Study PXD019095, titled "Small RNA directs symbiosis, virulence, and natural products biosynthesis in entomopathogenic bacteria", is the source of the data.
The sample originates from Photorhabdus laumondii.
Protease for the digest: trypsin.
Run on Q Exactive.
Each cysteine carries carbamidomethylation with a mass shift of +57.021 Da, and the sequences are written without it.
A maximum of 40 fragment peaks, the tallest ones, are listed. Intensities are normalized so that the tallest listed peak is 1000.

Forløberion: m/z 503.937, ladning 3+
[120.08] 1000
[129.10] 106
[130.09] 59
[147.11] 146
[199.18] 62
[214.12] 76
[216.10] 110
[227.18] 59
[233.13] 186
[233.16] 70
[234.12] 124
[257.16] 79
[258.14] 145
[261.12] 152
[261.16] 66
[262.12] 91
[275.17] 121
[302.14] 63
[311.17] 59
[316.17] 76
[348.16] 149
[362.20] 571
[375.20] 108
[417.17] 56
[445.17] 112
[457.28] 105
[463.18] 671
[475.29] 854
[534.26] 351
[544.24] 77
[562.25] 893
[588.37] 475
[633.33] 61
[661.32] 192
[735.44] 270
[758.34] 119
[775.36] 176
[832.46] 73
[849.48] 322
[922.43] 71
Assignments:
immonium F: 120.08
b5: 562.25
y4: 475.29
b4: 463.18
y3: 362.20
y5: 588.37
a5: 534.26
y7: 849.48
y6: 735.44
b6: 661.32
a2: 233.13
b7: 775.36
b2: 261.12
b3: 348.16
y1: 147.11
y2-17: 258.14
internal-NF-28: 234.12
y2: 275.17
b7-17: 758.34
b4-18: 445.17
internal-SQ: 216.10
internal-NFL: 375.20
y1-18: 129.10
y4-18: 457.28
internal-NF: 262.12
y2-18: 257.16
b5-18: 544.24
internal-VN: 214.12
y7-17: 832.46
b8: 922.43
internal-FL-28: 233.16
internal-FL: 261.16
internal-SDV: 302.14
internal-LL-28: 199.18
a6: 633.33
internal-LL: 227.18
y1-17: 130.09
Sequence: PYSDVVNFLLSQK
Match probability: 0.99
Calculated mass: 1508.7875 Da
Cleavages seen: 11 of 12
Protein's organism: Photorhabdus laumondii
Order taken from the database: P1-Y2